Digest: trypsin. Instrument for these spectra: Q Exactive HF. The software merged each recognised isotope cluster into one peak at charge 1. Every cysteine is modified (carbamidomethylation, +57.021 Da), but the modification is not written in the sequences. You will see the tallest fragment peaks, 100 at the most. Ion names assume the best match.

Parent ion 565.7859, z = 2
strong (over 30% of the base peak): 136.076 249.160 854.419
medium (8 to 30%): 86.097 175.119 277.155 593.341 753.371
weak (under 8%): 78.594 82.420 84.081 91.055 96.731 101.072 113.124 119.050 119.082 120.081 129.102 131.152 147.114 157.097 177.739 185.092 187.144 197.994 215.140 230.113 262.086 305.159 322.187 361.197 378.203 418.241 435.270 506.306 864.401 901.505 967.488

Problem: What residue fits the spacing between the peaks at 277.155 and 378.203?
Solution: Taking the difference yields 101.048, in agreement with threonine (T), residue mass 101.048.

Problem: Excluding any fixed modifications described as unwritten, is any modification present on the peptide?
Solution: None to report.

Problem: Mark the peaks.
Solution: y1 +R at 175.119; y2 +F at 322.187; y3 +I at 435.270; y4 +A at 506.306; y5 +S at 593.341; y6 +C at 753.371; y7 +T at 854.419; b2 +YL at 277.155; b3 +T at 378.203; y2-17 at 305.159; y3-17 at 418.241; a2 at 249.160; internal LT-28 at 187.144; internal LT at 215.140; internal TC at 262.086; L/I immonium at 86.097; F immonium at 120.081; Y immonium at 136.076

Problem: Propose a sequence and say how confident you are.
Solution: YLTCSAIFR (almost certain)

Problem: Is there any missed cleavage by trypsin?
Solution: Zero.